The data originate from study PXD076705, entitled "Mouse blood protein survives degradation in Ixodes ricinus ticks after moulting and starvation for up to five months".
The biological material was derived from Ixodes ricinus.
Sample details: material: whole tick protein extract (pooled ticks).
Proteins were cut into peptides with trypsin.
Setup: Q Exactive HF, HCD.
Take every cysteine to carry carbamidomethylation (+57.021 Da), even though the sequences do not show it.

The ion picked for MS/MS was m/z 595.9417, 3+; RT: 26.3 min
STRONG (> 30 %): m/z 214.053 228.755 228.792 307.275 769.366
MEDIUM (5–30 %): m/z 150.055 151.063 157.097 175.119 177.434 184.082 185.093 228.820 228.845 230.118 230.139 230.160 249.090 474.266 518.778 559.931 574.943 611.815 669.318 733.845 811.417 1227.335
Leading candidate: TM[Oxidation]AEDADRKYDEVAR (near certain, 99%)
PTMs: oxidation on M2
Formula: C72H116N22O29S
Calculated mass: 1784.7999 Da
Mass error: +1.9 ppm
Matched intensity: 39%
Cleavages seen: 7 of 14
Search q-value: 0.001
Neutral mass: 1784.803 Da
Peak assignments:
175.119	y1
474.266	y4
518.778	y8++
611.815	y10++
669.318	y11++
733.845	y12++
769.366	y13++
249.090	b2
185.093	b2-CH4SO